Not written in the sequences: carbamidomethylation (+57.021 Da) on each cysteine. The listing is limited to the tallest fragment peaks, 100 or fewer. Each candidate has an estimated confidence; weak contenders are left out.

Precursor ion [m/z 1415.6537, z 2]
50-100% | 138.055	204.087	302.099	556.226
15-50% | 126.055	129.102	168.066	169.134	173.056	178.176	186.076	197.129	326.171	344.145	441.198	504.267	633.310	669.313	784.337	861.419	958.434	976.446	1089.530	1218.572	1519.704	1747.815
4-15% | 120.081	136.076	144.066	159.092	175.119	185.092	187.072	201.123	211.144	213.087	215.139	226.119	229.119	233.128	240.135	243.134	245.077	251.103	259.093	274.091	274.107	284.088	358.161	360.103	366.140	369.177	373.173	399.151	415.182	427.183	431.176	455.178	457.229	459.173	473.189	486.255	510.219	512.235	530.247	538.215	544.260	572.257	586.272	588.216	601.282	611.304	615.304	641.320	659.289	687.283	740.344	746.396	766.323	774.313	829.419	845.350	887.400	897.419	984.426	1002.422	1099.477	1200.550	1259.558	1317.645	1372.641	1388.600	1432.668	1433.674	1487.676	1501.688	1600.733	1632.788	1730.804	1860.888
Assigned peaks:
m/z 173.056: b_2
m/z 243.134: y_2-H2O
m/z 274.107: a_3
m/z 284.088: b_3-H2O
m/z 302.099: b_3
m/z 326.171: internal-PVE
m/z 344.145: internal-VED
m/z 358.161: y_3-H2O
m/z 360.103: internal-EDD
m/z 373.173: internal-EKD
m/z 415.182: b_4
m/z 431.176: internal-DLSD
m/z 441.198: internal-PVED
m/z 457.229: internal-DIDL
m/z 459.173: internal-VEDD
m/z 473.189: internal-EDDI
m/z 486.255: y_4-H2O
m/z 504.267: y_4
m/z 512.235: b_5
m/z 556.226: internal-PVEDD
m/z 611.304: b_6
m/z 615.304: y_5-H2O
m/z 633.310: y_5
m/z 669.313: internal-PVEDDI
m/z 740.344: b_7
m/z 746.396: y_6
m/z 861.419: y_7
m/z 958.434: y_8-H2O
m/z 976.446: y_8
m/z 1089.530: y_9
m/z 1218.572: y_10
m/z 1317.645: y_11
m/z 1432.668: y_12
m/z 1433.674: y_12 M+1
m/z 1501.688: y_13-H2O
m/z 1519.704: y_13
m/z 1632.788: y_14
m/z 1747.815: y_15
m/z 1860.888: y_16
Possible peptides:
1. DGELPVEDDIDLSDVELDDLEKDEL, probability 99%
Precursor mass error: +4.0 ppm; Neutral mass: 2829.293 Da; Order not shown by the fragments: D1-G2, K22-L25

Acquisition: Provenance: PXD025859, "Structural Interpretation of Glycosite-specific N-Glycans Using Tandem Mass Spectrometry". Sample conditions: organism: Mus musculus; material: brain; treatment: untreated; extract: MAX glycopeptide enrichment. Proteolysis was carried out with trypsin. Acquisition details: instrument Orbitrap Fusion Lumos, fragmentation HCD.